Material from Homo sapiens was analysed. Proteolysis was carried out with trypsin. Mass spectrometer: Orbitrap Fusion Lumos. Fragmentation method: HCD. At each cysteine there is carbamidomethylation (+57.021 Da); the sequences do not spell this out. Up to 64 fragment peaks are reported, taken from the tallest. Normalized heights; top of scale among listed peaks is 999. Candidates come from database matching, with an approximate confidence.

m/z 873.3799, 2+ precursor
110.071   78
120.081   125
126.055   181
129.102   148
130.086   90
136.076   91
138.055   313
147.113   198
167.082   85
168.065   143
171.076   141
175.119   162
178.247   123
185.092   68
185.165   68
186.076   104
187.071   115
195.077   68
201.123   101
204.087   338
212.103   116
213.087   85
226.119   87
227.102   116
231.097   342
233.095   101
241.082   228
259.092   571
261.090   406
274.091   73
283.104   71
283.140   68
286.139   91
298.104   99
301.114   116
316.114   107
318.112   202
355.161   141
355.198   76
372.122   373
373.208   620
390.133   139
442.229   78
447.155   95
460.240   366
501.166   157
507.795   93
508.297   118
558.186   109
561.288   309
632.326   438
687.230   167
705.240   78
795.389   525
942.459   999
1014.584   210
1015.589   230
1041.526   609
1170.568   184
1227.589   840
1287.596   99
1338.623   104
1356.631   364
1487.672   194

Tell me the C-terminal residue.
Lysine (K)

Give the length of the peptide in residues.
Number of residues: 15.

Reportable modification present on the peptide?
No, nothing to report.

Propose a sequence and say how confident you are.
EEMEGEVFYATSPEK (confidence 99%)

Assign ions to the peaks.
120.081 is imm F | 129.102 is y1-H2O | 130.086 is y1-NH3 | 136.076 is imm Y | 147.113 is y1 | 167.082 is internal SP-H2O | 185.092 is internal SP | 187.071 is internal EG | 227.102 is internal PE | 231.097 is a2 | 233.095 is internal EM-CO | 241.082 is b2-H2O | 259.092 is b2 | 261.090 is internal EM | 286.139 is internal GEV | 298.104 is internal EGE-H2O | 316.114 is internal EGE | 318.112 is internal MEG | 355.198 is y3-H2O | 372.122 is b3-H2O | 373.208 is y3 | 390.133 is b3 | 442.229 is y4-H2O | 447.155 is internal EMEG | 460.240 is y4 | 501.166 is b4-H2O | 558.186 is b5-H2O | 561.288 is y5 | 632.326 is y6 | 687.230 is b6-H2O | 705.240 is b6 | 795.389 is y7 | 942.459 is y8 | 1041.526 is y9 | 1170.568 is y10 | 1227.589 is y11 | 1338.623 is y12-H2O | 1356.631 is y12 | 1487.672 is y13

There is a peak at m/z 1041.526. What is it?
The peak at m/z 1041.526 is assigned to y9, which represents the last 9 residues (VFYATSPEK), charge 1+.